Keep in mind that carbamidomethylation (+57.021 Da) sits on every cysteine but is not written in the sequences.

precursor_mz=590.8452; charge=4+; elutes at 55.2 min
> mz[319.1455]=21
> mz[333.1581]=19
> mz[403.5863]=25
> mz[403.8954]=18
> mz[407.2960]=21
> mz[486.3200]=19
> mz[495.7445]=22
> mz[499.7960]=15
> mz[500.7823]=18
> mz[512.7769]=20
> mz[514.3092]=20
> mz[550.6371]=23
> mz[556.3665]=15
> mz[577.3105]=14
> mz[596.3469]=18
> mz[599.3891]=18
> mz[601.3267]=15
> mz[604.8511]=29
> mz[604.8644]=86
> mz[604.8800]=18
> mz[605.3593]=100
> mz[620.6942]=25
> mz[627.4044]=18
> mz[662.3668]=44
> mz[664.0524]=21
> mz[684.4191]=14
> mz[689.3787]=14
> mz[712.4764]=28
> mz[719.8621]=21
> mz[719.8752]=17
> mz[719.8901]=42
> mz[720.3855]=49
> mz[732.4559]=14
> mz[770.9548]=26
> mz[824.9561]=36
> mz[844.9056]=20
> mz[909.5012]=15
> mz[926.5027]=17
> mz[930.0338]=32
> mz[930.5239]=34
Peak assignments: y(5) 601.33; y(8)²⁺ +LRQ 499.80; y(10)²⁺ +PI 604.86; y(11)²⁺ +D 662.37; y(12)²⁺ +D 719.89; y(14)²⁺ +PI 824.96; y(16)²⁺ +PL 930.03; b(5) 599.39; b(6) +L 712.48; y(10)-NH3²⁺ 596.35; y(12)²⁺ iso1 720.39
Matches:
#1 IIFKPLPIDDPILRQPDLTR	90%
Modifications: none | Molecular formula: C110H182N28O29 | Monoisotopic mass: 2359.3628 Da | Backbone bonds with an ion: 8 of 19 | Source protein: GDP-L-fucose synthase (NEF87_003990, A0ABY6HWA6) | Position in protein: 305-324 | Taxon: Candidatus Lokiarchaeum | Observed mass: 2359.352 Da | Stretches of unproven order: I1-K4, P7-I8, P11-I12, L13-Q15, P16-R20

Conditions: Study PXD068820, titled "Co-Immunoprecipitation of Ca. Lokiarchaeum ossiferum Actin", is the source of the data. Species of origin: Candidatus Lokiarchaeum ossiferum. Conditions of this sample: material: formaldehyde-crosslinked cell lysate; treatment: IgG beads (control); extract: immunoprecipitation, on-bead digest. Protease: trypsin. Analysis was carried out on timsTOF HT.